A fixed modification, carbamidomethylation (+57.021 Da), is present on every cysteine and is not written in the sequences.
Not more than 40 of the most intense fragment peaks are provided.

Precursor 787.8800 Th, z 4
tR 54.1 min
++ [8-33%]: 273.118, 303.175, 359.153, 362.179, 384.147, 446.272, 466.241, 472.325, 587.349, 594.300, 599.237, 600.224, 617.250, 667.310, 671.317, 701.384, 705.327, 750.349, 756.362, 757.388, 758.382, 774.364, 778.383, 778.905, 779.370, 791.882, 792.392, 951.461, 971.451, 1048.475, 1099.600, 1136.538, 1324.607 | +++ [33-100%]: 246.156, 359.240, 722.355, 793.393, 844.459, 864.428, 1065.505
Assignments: 273.118 is b3, 303.175 is y2, 359.153 is internal SGVD, 384.147 is b4-NH3, 466.241 is y3, 594.300 is y4, 599.237 is b6-H2O, 600.224 is b6-NH3, 617.250 is b6, 671.317 is b12^2, 705.327 is y5-NH3, 722.355 is y5, 774.364 is y21^3, 791.882 is b14^2, 793.393 is y6, 864.428 is y7, 951.461 is y8, 1048.475 is y9-NH3, 1065.505 is y9, 1136.538 is y10, 1324.607 is b12-NH3
First choice: QSGQTDPLQKEELQSGVDAANSAAQQYQR isolated at M+1
Assignment confidence: 80%
Close rivals: QSGQTDPLQKEELQ[Deamidated]SGVDAANSAAQQYQR, 5%
Protein: Ras GTPase-activating-like protein IQGAP1 (IQGAP1, P46940)
Position in protein: 359-387
Neutral mass: 3147.491 Da (M+1 peak)

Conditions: Sample species: Homo sapiens. The proteins had been digested by trypsin. Fragmentation: HCD.